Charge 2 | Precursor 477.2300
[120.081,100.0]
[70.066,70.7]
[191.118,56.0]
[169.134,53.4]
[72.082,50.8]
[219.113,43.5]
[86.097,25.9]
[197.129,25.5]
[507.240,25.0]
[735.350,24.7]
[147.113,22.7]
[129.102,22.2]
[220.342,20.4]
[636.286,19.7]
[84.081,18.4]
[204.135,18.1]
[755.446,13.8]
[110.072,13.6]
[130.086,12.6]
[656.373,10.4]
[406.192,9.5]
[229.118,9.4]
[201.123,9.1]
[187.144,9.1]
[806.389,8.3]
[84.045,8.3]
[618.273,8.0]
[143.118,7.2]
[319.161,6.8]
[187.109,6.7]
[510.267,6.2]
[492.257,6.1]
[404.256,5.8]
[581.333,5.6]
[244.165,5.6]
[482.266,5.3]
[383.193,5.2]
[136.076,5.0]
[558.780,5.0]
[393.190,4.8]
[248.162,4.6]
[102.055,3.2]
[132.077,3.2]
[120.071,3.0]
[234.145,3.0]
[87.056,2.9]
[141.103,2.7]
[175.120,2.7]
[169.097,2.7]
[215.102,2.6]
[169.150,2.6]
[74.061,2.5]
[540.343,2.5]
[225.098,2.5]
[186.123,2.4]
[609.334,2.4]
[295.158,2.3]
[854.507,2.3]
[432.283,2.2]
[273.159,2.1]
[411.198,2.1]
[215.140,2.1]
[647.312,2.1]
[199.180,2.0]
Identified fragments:
| m/z | ion |
|---|---|
| 147.113 | y1 |
| 204.135 | y2 |
| 319.161 | y3 |
| 406.192 | y4 |
| 507.240 | y5 |
| 636.286 | y6 |
| 735.350 | y7 |
| 806.389 | y8 |
| 219.113 | b2 |
| 129.102 | y1-H2O |
| 130.086 | y1-NH3 |
| 186.123 | y2-H2O |
| 187.109 | y2-NH3 |
| 618.273 | y6-H2O |
| 191.118 | a2 |
| 201.123 | internal-VE-CO |
| 229.118 | internal-VE |
| 72.082 | immonium V |
| 74.061 | immonium T |
| 84.045 | immonium E-H2O |
| 84.081 | immonium K-NH3 |
| 102.055 | immonium E |
| 120.081 | immonium F |
Top hit: FAVETSDGK (prob. 90%)
Elemental formula: C41H64N10O16
Precursor error: -5.0 ppm
Matched intensity: 58%
Bonds covered: 8 of 8
Source protein: LP05231p (Lcp65Ad, Q8IGZ8)
Protein's organism: Drosophila melanogaster
Observed mass: 952.445 Da
Order not shown by the fragments: none

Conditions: Organism: Drosophila melanogaster. Sample details: material: flight muscle. Enzyme used for proteolysis: trypsin. Fragmentation was carried out by HCD, with Q Exactive HF as the instrument.